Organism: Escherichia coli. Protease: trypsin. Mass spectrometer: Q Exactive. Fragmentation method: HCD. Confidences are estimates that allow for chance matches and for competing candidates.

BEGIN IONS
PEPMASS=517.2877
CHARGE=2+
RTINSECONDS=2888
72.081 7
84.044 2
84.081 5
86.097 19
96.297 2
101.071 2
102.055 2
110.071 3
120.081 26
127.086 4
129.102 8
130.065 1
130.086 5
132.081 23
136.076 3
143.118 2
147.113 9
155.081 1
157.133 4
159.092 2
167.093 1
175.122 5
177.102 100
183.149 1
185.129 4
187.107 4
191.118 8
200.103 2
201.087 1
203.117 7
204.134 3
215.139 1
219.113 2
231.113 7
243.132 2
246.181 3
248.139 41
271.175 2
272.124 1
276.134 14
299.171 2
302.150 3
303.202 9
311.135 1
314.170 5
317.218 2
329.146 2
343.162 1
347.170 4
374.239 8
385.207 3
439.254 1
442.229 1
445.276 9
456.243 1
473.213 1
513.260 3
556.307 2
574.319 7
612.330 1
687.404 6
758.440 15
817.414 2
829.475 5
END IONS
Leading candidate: (cam)-FAALEAAGVK
Confidence: fairly confident
Elemental formula: C47H76N12O14 | Precursor mass error: +0.4 ppm | Bonds covered: 9 of 9 | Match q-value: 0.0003 | Protein match: Succinate--CoA ligase [ADP-forming] subunit alpha (sucD, P0AGF1) | Species: Escherichia coli | Precursor neutral mass: 1032.561 Da
Explained peaks:
* 72.081 = imm V
* 84.044 = imm E-H2O
* 84.081 = imm K-NH3
* 86.097 = imm L/I
* 102.055 = imm E
* 120.081 = imm F
* 129.102 = y(1)-H2O
* 130.086 = y(1)-NH3
* 147.113 = y(1)
* 157.133 = int(AL-CO)
* 177.102 = a(1)
* 185.129 = int(AL)
* 200.103 = int(AAG)
* 201.087 = int(EA)
* 215.139 = int(LE-CO)
* 243.132 = int(LE)
* 246.181 = y(2)
* 248.139 = a(2)
* 272.124 = int(EAA)
* 276.134 = b(2)
* 299.171 = int(AAGV)
* 303.202 = y(3)
* 314.170 = int(ALE)
* 329.146 = int(EAAG)
* 347.170 = b(3)
* 374.239 = y(4)
* 385.207 = int(AALE)
* 445.276 = y(5)
* 556.307 = y(6)-H2O
* 574.319 = y(6)
* 687.404 = y(7)
* 758.440 = y(8)
* 829.475 = y(9)